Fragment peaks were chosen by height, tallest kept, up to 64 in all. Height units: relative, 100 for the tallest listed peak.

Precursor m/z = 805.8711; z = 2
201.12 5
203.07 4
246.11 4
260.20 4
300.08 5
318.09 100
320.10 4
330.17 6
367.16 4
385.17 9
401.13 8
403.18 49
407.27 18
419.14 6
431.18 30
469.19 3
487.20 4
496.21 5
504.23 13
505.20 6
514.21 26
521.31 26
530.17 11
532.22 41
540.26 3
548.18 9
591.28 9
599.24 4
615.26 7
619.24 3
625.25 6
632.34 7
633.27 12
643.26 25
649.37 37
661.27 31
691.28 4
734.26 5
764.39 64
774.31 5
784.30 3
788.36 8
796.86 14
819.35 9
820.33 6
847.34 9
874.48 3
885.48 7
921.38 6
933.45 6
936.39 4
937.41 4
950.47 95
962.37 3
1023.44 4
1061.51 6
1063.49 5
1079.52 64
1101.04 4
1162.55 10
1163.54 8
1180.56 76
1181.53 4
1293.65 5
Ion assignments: no ion series assigned
Possible sequences: no peptide assigned

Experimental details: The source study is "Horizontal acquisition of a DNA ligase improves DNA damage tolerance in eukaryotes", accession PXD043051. The sample analysed here came from Adineta vaga. Recorded for this sample: material: whole animal soluble protein extract. Proteins were proteolysed with trypsin. Acquired on timsTOF Pro.